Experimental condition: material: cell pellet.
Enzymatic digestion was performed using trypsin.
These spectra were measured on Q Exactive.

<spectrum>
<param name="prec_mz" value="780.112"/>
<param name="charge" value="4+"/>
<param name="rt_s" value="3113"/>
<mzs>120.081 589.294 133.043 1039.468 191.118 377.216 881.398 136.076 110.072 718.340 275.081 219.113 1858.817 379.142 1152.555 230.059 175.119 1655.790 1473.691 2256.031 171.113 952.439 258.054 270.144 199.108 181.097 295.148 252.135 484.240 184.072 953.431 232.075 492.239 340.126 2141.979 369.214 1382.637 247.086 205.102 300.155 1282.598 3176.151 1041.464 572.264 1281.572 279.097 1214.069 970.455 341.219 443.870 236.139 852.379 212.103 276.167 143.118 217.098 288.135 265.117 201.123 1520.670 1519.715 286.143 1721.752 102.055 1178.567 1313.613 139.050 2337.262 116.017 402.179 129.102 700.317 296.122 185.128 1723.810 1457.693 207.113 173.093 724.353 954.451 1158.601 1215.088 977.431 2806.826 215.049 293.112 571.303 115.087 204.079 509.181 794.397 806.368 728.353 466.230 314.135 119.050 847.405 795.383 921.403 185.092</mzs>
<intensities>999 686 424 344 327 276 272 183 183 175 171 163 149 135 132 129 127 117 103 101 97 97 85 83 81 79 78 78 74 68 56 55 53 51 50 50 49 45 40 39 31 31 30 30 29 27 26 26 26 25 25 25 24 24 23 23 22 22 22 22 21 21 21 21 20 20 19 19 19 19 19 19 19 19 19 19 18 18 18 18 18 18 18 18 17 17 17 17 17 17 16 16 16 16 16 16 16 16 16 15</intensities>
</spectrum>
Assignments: {"102.055": "Imm-E", "110.072": "Imm-H", "120.081": "Imm-F", "133.043": "Imm-C(cam)", "136.076": "Imm-Y", "143.118": "internal AV-CO", "171.113": "internal AV", "173.093": "internal TA", "175.119": "y1", "181.097": "internal PT-H2O", "185.128": "internal LA", "191.118": "a2", "199.108": "internal PT", "201.123": "internal LS", "204.079": "internal AC(+57.02)-CO", "212.103": "internal NP", "219.113": "b2", "232.075": "internal AC(+57.02)", "247.086": "internal C(+57.02)N-CO", "252.135": "internal PTA-H2O", "265.117": "internal YE-CO", "270.144": "internal PTA", "275.081": "internal C(+57.02)N", "276.167": "y2", "286.143": "y5-H2O^2", "293.112": "internal YE", "295.148": "y5^2", "296.122": "internal PDT-H2O", "300.155": "internal DLA", "314.135": "internal PDT", "340.126": "internal HSD", "369.214": "internal PTAV", "377.216": "y3", "379.142": "b3", "484.240": "internal PTAVD", "492.239": "y4", "572.264": "y5-NH3", "589.294": "y5", "700.317": "y6-H2O", "718.340": "y6", "852.379": "y15-H2O^2", "881.398": "y7", "921.403": "y16-NH3^2", "952.439": "y8", "970.455": "y17-H2O^2", "1039.468": "y9", "1152.555": "y10", "1178.567": "y21^2", "1214.069": "y22^2", "1281.572": "y11", "1313.613": "b24^2", "1382.637": "y12", "1519.715": "y13", "1721.752": "y15", "1858.817": "y16", "2141.979": "y19"}
Possible sequences:
- FAC(+57.02)NPTAVDLAVHSDHTELSAYEPDTTR, 99%
PTMs: carbamidomethylation on C3
Calculated monoisotopic mass: 3116.4145 Da
Share of listed intensity explained: 82%
Bond coverage: 20 of 27
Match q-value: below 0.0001
Observed mass: 3116.419 Da